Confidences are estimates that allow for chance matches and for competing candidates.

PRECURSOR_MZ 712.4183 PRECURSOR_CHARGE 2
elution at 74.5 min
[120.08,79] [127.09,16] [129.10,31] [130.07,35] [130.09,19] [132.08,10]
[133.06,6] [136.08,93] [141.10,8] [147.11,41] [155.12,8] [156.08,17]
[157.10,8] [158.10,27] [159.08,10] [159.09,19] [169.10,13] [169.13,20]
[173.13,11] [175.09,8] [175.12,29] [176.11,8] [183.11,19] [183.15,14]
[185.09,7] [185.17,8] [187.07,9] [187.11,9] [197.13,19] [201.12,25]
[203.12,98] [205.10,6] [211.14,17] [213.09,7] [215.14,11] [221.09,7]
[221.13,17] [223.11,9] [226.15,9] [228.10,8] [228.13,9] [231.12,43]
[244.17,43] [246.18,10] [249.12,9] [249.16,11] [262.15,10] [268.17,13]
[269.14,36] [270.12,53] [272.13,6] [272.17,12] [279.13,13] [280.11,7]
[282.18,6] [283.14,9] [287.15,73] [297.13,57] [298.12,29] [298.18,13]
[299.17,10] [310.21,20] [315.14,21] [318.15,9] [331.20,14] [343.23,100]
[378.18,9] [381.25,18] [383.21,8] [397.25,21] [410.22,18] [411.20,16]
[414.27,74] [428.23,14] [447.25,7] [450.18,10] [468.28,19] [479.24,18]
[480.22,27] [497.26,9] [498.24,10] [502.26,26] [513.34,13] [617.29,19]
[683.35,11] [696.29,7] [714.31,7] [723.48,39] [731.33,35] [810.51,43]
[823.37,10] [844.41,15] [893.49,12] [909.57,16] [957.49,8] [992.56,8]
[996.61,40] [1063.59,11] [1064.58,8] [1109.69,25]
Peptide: QWLSVSPLVAPVK [0.99]
Calculated mass: 1422.8235 Da; Mass error: -1.0 ppm; Intensity explained: 40%; Protein: Glycine--tRNA ligase (PTSG_06128, F2UC11); Location: 540-552; Protein's organism: Salpingoeca rosetta; Measured neutral mass: 1422.822 Da
Fragment ions: 129.10 y1-H2O, 130.09 y1-NH3, 147.11 y1, 159.09 W immonium, 246.18 y2, 268.17 int(VAP), 287.15 a2, 297.13 b2-H2O, 298.12 b2-NH3, 298.18 int(SPL), 310.21 int(PLV), 315.14 b2, 343.23 y3, 381.25 int(PLVA), 397.25 y4-NH3, 410.22 b3-H2O, 411.20 b3-NH3, 414.27 y4, 428.23 b3, 498.24 b4-NH3, 513.34 y5, 683.35 b6-H2O, 723.48 y7, 810.51 y8, 893.49 b8-H2O, 909.57 y9, 992.56 b9-H2O, 996.61 y10, 1063.59 b10-H2O, 1064.58 b10-NH3, 1109.69 y11

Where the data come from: Digestion enzyme: trypsin.